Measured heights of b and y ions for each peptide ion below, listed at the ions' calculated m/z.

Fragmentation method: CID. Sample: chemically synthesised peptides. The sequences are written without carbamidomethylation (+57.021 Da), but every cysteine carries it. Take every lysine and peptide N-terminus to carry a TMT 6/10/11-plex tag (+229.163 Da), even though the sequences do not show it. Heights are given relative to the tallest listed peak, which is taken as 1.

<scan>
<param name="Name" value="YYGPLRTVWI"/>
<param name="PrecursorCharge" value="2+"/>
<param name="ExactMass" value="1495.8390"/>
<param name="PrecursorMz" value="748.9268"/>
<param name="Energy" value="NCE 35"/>
<mz_values>1365.752 1179.672 1104.620 1080.604 979.556 941.557 884.535 823.455 787.482 710.371 683.379 674.398 613.318 590.340 556.297 540.806 518.297 490.282 471.282 394.245 393.234 318.181</mz_values>
<intensity_values>0.02 0.18 0.73 0.02 0.02 0.46 0.18 0.17 0.01 0.03 1.00 0.21 0.25 0.41 0.24 0.16 0.10 0.31 0.06 0.05 0.33 0.09</intensity_values>
<ion>"b9" "b8" "y9" "b7" "b6" "y8" "y7" "b5" "y6" "b4" "b9 2+" "y5" "b3" "b8 2+" "b2" "b7 2+" "y4" "b6 2+" "y8 2+" "y6 2+" "b1" "y2"</ion>
</scan>

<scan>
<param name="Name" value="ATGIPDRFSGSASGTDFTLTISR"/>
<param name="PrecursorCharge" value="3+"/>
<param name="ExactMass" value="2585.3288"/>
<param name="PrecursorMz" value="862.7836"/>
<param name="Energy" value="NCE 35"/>
<mz_values>1646.802 1499.734 1476.764 1412.702 1355.680 1268.648 1231.663 1206.616 1197.611 1174.642 1143.572 1110.579 1106.558 1093.048 1087.610 1064.537 1056.034 1053.557 1007.995 999.492 959.469 952.510 948.968 940.541 901.955 875.434 837.483 823.905 817.920 784.440 767.397 750.370 738.886 706.854 695.370 690.414 678.344 669.413 659.851 634.828 616.335 599.309 589.367 587.825 572.361 544.309 527.282 476.283 470.774 459.276 402.255 375.235 345.711 301.207 295.187 262.151</mz_values>
<intensity_values>0.07 0.03 0.02 0.03 0.04 0.10 0.02 0.21 0.18 0.02 0.40 0.15 0.09 0.11 0.04 0.03 0.10 0.06 0.11 0.19 0.08 0.06 0.11 0.03 1.00 0.97 0.91 0.12 0.13 0.52 0.10 0.07 0.10 0.05 0.08 0.07 0.02 0.04 0.11 0.01 0.07 0.03 0.05 0.04 0.38 0.13 0.03 0.04 0.07 0.12 0.08 0.03 0.05 0.09 0.01 0.01</intensity_values>
<ion>"y16" "y15" "b13" "y14" "y13" "y12" "b10" "b22 2+" "y11" "b9" "y22 2+" "y10" "b20 2+" "y21 2+" "b8" "y20 2+" "b19 2+" "y9" "y19 2+" "b18 2+" "y18 2+" "y8" "b17 2+" "b7" "y17 2+" "b16 2+" "y7" "y16 2+" "b15 2+" "b6" "b14 2+" "y15 2+" "b13 2+" "y14 2+" "b12 2+" "y6" "y13 2+" "b5" "b11 2+" "y12 2+" "b10 2+" "y11 2+" "y5" "b9 2+" "b4" "b8 2+" "y9 2+" "y4" "b7 2+" "b3" "b2" "y3" "y6 2+" "b1" "y5 2+" "y2"</ion>
</scan>

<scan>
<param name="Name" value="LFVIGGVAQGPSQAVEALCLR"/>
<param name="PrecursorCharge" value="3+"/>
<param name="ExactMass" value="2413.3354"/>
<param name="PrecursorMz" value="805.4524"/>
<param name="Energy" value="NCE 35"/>
<mz_values>1653.953 1554.884 1499.763 1483.847 1428.726 1300.668 1268.756 1243.646 1171.704 1146.594 1114.682 1059.562 1036.552 986.624 963.017 931.503 915.586 913.483 860.466 856.941 828.430 816.518 761.397 759.497 750.385 714.867 702.475 650.838 632.355 622.327 589.391 573.800 561.318 530.284 490.323 448.234 430.737 381.202 343.254 316.681 288.203</mz_values>
<intensity_values>0.03 0.03 0.02 0.03 0.05 0.18 0.05 0.26 0.25 0.06 0.49 0.11 0.11 0.45 0.12 0.23 0.55 0.09 0.29 0.08 0.20 0.31 0.92 0.18 0.58 0.60 0.29 0.43 0.42 0.55 0.14 0.05 0.49 0.06 0.14 1.00 0.05 0.02 0.26 0.03 0.09</intensity_values>
<ion>"b15" "b14" "y14" "b13" "y13" "y12" "b11" "y11" "b10" "y10" "b9" "y9" "y20 2+" "b8" "y19 2+" "y8" "b7" "y18 2+" "y7" "y17 2+" "y16 2+" "b6" "y6" "b5" "y14 2+" "y13 2+" "b4" "y12 2+" "y5" "y11 2+" "b3" "y10 2+" "y4" "y9 2+" "b2" "y3" "y7 2+" "y6 2+" "b1" "y5 2+" "y2"</ion>
</scan>

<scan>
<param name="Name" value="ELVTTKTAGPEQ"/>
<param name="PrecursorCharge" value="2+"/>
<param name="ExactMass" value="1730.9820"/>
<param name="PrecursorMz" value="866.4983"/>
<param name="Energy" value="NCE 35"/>
<mz_values>1373.784 1359.825 1302.803 1260.700 1231.766 1161.631 1130.719 1060.584 959.536 793.464 773.461 728.942 687.396 680.416 672.413 651.905 630.854 616.387 602.278 571.365 565.863 501.230 472.297 430.193 373.172 359.213</mz_values>
<intensity_values>0.05 0.06 0.07 0.07 0.05 0.16 0.08 0.07 0.05 1.00 0.06 0.17 0.01 0.36 0.08 0.41 0.03 0.14 0.06 0.17 0.14 0.01 0.15 0.02 0.04 0.11</intensity_values>
<ion>"y11" "b9" "b8" "y10" "b7" "y9" "b6" "y8" "y7" "b11 2+" "b5" "b10 2+" "y11 2+" "b9 2+" "b4" "b8 2+" "y10 2+" "b7 2+" "y6" "b3" "b6 2+" "y5" "b2" "y4" "y3" "b1"</ion>
</scan>

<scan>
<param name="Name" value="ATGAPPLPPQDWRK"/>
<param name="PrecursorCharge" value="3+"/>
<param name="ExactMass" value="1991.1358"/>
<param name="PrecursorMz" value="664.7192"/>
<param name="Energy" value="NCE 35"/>
<mz_values>1365.784 1274.694 1155.647 1058.594 934.556 846.475 837.503 833.483 808.941 795.951 767.441 731.922 724.419 718.456 683.396 634.869 627.366 578.327 532.377 530.314 529.801 481.274 459.276 417.245 402.255 376.276 359.732 301.207</mz_values>
<intensity_values>0.02 0.20 0.14 0.09 0.01 0.13 0.35 0.06 0.01 0.15 0.13 0.57 0.03 0.13 0.06 0.04 0.07 0.84 0.03 0.72 0.10 0.02 0.16 0.02 0.08 0.17 1.00 0.07</intensity_values>
<ion>"y9" "b11" "y7" "y6" "b8" "y13 2+" "b7" "y4" "b13 2+" "y12 2+" "y11 2+" "y10 2+" "b6" "y3" "y9 2+" "y8 2+" "b5" "y7 2+" "y2" "b4" "y6 2+" "y5 2+" "b3" "y4 2+" "b2" "y1" "y3 2+" "b1"</ion>
</scan>

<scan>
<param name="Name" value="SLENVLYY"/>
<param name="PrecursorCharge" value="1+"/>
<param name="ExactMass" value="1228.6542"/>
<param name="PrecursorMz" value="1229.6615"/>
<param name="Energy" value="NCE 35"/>
<mz_values>1048.588 885.524 772.440 673.372 559.329 430.286</mz_values>
<intensity_values>0.97 1.00 0.90 0.60 0.21 0.05</intensity_values>
<ion>"b7" "b6" "b5" "b4" "b3" "b2"</ion>
</scan>

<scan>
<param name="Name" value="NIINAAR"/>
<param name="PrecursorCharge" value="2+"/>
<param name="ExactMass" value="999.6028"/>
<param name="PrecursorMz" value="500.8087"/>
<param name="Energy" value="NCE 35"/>
<mz_values>826.498 755.461 684.424 657.404 570.381 544.320 457.297 431.236 344.213 317.193 272.664 246.156 175.119</mz_values>
<intensity_values>1.00 0.91 0.77 0.44 0.61 0.48 0.84 0.17 0.56 0.08 0.02 0.05 0.56</intensity_values>
<ion>"b6" "b5" "b4" "y6" "b3" "y5" "b2" "y4" "b1" "y3" "y5 2+" "y2" "y1"</ion>
</scan>

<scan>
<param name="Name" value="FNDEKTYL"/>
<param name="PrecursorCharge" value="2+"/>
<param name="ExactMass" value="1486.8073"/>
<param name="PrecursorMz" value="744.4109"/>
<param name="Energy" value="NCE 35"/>
<mz_values>1111.583 1092.609 997.540 882.513 753.471 735.351 678.864 606.308 597.332 546.808 491.282 377.239</mz_values>
<intensity_values>0.14 0.01 0.07 0.75 0.12 0.51 0.47 1.00 0.24 0.15 0.06 0.07</intensity_values>
<ion>"y7" "b5" "y6" "y5" "y4" "b4" "b7 2+" "b3" "b6 2+" "b5 2+" "b2" "b1"</ion>
</scan>

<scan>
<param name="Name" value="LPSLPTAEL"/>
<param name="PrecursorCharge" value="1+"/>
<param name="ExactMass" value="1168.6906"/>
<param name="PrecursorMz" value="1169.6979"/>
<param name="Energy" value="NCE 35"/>
<mz_values>1038.603 909.561 838.524 827.451 737.476 643.366 640.423 530.282 527.339 440.307 343.254</mz_values>
<intensity_values>0.86 0.37 0.16 0.97 0.02 0.09 1.00 0.42 0.23 0.02 0.13</intensity_values>
<ion>"b8" "b7" "b6" "y8" "b5" "y6" "b4" "y5" "b3" "b2" "b1"</ion>
</scan>